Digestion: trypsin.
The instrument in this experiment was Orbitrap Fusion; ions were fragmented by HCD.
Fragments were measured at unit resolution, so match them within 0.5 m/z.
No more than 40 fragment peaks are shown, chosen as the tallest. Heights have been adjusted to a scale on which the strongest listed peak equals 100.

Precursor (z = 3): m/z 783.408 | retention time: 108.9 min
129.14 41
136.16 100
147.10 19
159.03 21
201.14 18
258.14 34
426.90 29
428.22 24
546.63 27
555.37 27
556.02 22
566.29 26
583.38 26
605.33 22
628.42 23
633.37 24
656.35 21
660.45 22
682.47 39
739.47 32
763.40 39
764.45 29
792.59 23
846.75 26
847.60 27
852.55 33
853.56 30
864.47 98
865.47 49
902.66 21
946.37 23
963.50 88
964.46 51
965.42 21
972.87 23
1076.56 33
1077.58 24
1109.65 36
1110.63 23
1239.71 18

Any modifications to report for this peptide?
No.

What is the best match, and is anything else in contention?
QQVQVVGLQEYLVTCADDVIK [99%]

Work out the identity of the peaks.
m/z 147.10: y1
m/z 660.45: y6
m/z 763.40: y7
m/z 864.47: y8
m/z 963.50: y9
m/z 1076.56: y10
m/z 1239.71: y11
m/z 583.38: b5
m/z 682.47: b6
m/z 739.47: b7
m/z 852.55: b8
m/z 426.90: b8^2+
m/z 1109.65: b10
m/z 129.14: y1-H2O
m/z 566.29: b5-NH3
m/z 546.63: b10-H2O^2+
m/z 555.37: b10^2+ or a5
m/z 136.16: immonium Y
m/z 865.47: y8 iso1
m/z 964.46: y9 iso1
m/z 1077.58: y10 iso1

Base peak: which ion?
At m/z 136.16 the ion is immonium Y, which denotes the immonium ion of tyrosine.

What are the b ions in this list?
b5, b6, b7, b8 and b10.